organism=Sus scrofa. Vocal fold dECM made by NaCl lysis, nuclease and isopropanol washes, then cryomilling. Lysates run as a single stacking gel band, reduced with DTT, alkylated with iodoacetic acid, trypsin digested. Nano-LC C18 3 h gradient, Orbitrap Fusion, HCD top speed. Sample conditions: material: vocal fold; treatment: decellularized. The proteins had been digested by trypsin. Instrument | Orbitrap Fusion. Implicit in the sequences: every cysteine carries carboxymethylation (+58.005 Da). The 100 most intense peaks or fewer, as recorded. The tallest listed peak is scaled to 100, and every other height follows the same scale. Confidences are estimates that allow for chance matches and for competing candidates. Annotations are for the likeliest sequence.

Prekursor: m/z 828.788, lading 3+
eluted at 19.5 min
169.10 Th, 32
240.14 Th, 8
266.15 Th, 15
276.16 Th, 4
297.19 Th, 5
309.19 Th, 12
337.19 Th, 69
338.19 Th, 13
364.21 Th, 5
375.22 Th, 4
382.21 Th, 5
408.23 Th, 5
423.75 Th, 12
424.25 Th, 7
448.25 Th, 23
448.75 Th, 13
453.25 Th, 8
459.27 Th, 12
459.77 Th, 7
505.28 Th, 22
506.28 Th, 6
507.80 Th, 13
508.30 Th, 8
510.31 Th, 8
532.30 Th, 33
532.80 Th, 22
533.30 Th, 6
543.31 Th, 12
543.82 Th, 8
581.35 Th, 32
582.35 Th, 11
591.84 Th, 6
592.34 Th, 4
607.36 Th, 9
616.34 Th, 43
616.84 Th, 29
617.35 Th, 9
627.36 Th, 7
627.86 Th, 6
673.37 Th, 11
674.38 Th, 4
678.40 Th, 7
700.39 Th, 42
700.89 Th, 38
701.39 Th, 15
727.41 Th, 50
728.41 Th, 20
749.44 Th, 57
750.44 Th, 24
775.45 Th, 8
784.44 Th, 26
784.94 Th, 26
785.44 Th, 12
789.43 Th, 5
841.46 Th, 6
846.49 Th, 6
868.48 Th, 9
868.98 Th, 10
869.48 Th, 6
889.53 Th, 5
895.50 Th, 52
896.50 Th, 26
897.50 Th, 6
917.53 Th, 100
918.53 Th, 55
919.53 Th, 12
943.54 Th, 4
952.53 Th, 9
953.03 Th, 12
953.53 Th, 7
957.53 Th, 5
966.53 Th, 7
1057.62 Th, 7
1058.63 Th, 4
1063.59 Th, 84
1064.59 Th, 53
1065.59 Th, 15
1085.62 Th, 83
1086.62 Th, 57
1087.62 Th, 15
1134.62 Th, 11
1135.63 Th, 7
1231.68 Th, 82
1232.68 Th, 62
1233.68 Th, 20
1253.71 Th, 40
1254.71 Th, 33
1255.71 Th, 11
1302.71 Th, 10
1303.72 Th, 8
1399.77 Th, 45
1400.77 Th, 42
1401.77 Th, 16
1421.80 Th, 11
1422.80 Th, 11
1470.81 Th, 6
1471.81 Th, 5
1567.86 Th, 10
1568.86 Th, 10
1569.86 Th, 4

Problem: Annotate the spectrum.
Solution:
| m/z | ion |
|---|---|
| 917.53 | b11 |
| 1063.59 | y10 |
| 1085.62 | b13 |
| 1231.68 | y12 |
| 337.19 | internal APAP |
| 1232.68 | y12 M+1 |
| 749.44 | b9 |
| 1086.62 | b13 M+1 |
| 918.53 | b11 M+1 |
| 1064.59 | y10 M+1 |
| 895.50 | y8 |
| 727.41 | y6 |
| 1399.77 | y14 |
| 616.34 | y12 2+ |
| 700.39 | y14 2+ |
| 1400.77 | y14 M+1 |
| 1253.71 | b15 |
| 700.89 | y14 2+ M+1 |
| 532.30 | y10 2+ |
| 1254.71 | b15 M+1 |
| 581.35 | b7 |
| 169.10 | internal PA |
| 616.84 | y12 2+ M+1 |
| 784.44 | y16 2+ |
| 784.94 | y16 2+ M+1 |
| 896.50 | y8 M+1 |
| 750.44 | b9 M+1 |
| 448.25 | y8 2+ |
| 532.80 | y10 2+ M+1 |
| 505.28 | internal PAPAPA |
| 1233.68 | y12 M+2 |
| 728.41 | y6 M+1 |
| 1401.77 | y14 M+2 |
| 701.39 | y14 2+ M+2 |
| 266.15 | internal PAP |
| 1065.59 | y10 M+2 |
| 1087.62 | b13 M+2 |
| 507.80 | b12 2+ |
| 448.75 | y8 2+ M+1 |
| 338.19 | internal APAP M+1 |
| 785.44 | y16 2+ M+2 |
| 953.03 | y20 2+ M+1 |
| 543.31 | b13 2+ |
| 919.53 | b11 M+2 |
| 423.75 | b10 2+ |
| 459.27 | b11 2+ |
| 1134.62 | y11 |
| 1422.80 | b17 M+1 |
| 582.35 | b7 M+1 |
| 1421.80 | b17 |
| 1255.71 | b15 M+2 |
| 868.98 | y18 2+ M+1 |
| 1568.86 | y16 M+1 |
| 1567.86 | y16 |
| 1302.71 | y13 |
| 617.35 | y12 2+ M+2 |
| 952.53 | y20 2+ |
| 868.48 | y18 2+ |
| 453.25 | internal PAAAAA |
| 1303.72 | y13 M+1 |
| 508.30 | b12 2+ M+1 |
| 240.14 | internal PAA |
| 510.31 | b6 |
| 543.82 | b13 2+ M+1 |
| 678.40 | b8 |
| 1135.63 | y11 M+1 |
| 966.53 | y9 |
| 459.77 | b11 2+ M+1 |
| 953.53 | y20 2+ M+2 |
| 424.25 | b10 2+ M+1 |
| 627.36 | b15 2+ |
| 1057.62 | a13 |
| 1470.81 | y15 |
| 846.49 | b10 |
| 506.28 | internal PAPAPA M+1 |
| 627.86 | b15 2+ M+1 |
| 533.30 | y10 2+ M+2 |
| 869.48 | y18 2+ M+2 |
| 591.84 | b14 2+ |
| 897.50 | y8 M+2 |
| 1471.81 | y15 M+1 |
| 382.21 | internal PAAAA |
| 889.53 | a11 |
| 297.19 | b3 |
| 364.21 | y6 2+ |
| 276.16 | y2 |
| 1569.86 | y16 M+2 |
| 375.22 | b9 2+ |
| 592.34 | b14 2+ M+1 |
| 1058.63 | a13 M+1 |

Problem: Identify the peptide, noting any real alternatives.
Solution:
1. KPAAAAAPAPAPAPAPAPAPAPPKEEK, near certain

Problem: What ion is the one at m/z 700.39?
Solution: The ion observed at m/z 700.39 is y14 2+. It represents the last 14 residues (PAPAPAPAPPKEEK), charge 2+.

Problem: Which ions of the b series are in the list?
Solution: b3, b6, b7, b8, b9, b10, b11, b12, b13, b14, b15 and b17.